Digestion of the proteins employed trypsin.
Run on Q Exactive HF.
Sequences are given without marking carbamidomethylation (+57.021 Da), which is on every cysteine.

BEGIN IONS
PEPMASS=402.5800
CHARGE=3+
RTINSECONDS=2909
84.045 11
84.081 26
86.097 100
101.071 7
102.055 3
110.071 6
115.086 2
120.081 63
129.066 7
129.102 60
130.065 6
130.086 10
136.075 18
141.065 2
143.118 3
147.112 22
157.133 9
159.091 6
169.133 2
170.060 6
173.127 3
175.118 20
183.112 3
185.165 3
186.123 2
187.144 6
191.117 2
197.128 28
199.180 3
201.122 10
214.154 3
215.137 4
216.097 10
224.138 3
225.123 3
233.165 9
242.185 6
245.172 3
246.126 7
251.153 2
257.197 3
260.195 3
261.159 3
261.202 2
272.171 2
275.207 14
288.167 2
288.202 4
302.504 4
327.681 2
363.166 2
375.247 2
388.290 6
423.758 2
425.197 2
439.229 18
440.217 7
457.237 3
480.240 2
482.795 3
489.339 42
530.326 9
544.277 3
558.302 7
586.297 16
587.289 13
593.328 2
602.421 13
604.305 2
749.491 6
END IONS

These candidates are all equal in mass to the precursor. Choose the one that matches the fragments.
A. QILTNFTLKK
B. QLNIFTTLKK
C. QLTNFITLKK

Option C.

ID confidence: firm, 99%
Peaks accounted for: 84.045 [imm Q-NH3], 84.081 [imm K-NH3], 86.097 [imm L/I], 101.071 [a1], 120.081 [imm F], 129.102 [y1-H2O], 130.086 [y1-NH3], 147.112 [y1], 187.144 [int LT-CO], 197.128 [int LT-H2O], 214.154 [a2], 215.137 [int LT], 216.097 [int TN], 224.138 [b2-H2O], 225.123 [b2-NH3], 233.165 [int FI-CO], 242.185 [int LK], 245.172 [y4²⁺], 257.197 [y2-H2O], 261.159 [int FI], 275.207 [y2], 363.166 [int TNF], 375.247 [y6²⁺], 388.290 [y3], 423.758 [y7-NH3²⁺], 439.229 [b4-H2O], 440.217 [b4-NH3], 457.237 [b4], 482.795 [y8²⁺], 489.339 [y4], 530.326 [y9-H2O²⁺], 586.297 [b5-H2O], 602.421 [y5], 604.305 [b5], 749.491 [y6]